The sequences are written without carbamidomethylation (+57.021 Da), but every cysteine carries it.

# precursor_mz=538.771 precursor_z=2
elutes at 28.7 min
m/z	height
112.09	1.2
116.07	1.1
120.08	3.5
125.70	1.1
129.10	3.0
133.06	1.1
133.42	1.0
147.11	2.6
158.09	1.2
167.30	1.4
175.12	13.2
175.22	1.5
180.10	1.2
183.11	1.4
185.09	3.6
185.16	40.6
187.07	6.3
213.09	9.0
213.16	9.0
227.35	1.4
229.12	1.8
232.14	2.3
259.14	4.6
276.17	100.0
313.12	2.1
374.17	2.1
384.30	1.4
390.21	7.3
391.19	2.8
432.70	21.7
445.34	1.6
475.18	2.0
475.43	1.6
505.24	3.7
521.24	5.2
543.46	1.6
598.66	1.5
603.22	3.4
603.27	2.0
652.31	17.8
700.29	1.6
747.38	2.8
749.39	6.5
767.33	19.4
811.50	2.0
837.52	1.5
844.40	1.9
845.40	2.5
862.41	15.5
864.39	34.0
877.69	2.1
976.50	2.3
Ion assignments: y1 at 175.12 | y3 at 390.21 | y4 at 505.24 | y5 at 652.31 | y6 at 767.33 | y7 at 864.39 | y7 2+ at 432.70 | b2 at 213.16 | y1-NH3 at 158.09 | a2 at 185.16 | internal PD-CO at 185.09 | internal PD at 213.09 | internal PDFD at 475.18 | immonium R-NH3 at 112.09 | immonium F at 120.08
Ranked matches:
1. IVPDFDTNR (almost certain, 99%)
Mods: none
Formula: C47H73N13O16
Calculated monoisotopic mass: 1075.5298 Da
Intensity explained: 49%
Cleavages seen: 6 of 8
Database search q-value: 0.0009
Organism: Flavobacterium johnsoniae
Order not fixed by the main ion series: I1-V2, T7-N8

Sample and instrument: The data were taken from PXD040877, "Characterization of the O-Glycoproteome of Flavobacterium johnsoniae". Organism: Flavobacterium johnsoniae UW101. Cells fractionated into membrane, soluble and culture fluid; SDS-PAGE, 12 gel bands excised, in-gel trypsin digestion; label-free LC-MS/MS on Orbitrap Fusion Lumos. Sample conditions: strain: UW101; extract: SDS-PAGE gel bands, trypsin digest. The proteins were cleaved with trypsin. Instrument for these spectra: Orbitrap Fusion Lumos.